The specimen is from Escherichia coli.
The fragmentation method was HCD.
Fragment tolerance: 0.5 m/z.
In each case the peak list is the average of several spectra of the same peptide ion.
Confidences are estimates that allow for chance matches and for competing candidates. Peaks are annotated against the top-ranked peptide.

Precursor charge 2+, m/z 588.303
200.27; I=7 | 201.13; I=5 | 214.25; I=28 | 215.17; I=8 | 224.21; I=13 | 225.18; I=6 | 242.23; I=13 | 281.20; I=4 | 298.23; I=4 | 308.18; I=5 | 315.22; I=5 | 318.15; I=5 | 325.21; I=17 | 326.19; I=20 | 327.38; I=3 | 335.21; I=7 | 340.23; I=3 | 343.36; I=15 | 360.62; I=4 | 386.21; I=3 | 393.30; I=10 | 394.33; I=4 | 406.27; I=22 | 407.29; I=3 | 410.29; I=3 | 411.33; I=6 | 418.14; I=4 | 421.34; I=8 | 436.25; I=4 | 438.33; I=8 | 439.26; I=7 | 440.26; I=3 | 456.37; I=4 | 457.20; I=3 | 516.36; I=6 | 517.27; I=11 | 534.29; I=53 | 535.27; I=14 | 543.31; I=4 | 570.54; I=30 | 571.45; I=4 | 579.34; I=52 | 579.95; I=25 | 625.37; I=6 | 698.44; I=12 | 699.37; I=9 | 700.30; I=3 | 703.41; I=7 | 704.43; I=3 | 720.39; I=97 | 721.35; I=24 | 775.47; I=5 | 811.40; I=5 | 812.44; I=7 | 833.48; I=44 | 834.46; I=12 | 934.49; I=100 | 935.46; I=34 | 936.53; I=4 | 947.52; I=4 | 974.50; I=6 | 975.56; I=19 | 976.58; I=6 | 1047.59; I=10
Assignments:
335.21 y2 +C(cam)R
406.27 y3 +A
534.29 y4 +Q
720.39 y5 +W
833.48 y6 +L
934.49 y7 +T
1047.59 y8 +L
242.23 b2 +QL
343.36 b3 +T
456.37 b4 +L
318.15 y2-17
517.27 y4-17
703.41 y5-17
224.21 b2-18
325.21 b3-18
326.19 b3-17
438.33 b4-18
625.37 b5-17
214.25 a2
315.22 a3
579.34 precursor-18^2
407.29 y3 M+1
535.27 y4 M+1
704.43 y5-17 M+1
721.35 y5 M+1
834.46 y6 M+1
935.46 y7 M+1
Peptide call: QLTLWQAC(cam)R
Probability correct: 99%
Other possibilities: none in contention
Formula: C51H82N16O14S; Intensity explained: 71%; Bond coverage: 7 of 8; Protein match: DNA helicase II (uvrD, P03018); Residues: 434-442; Species: Escherichia coli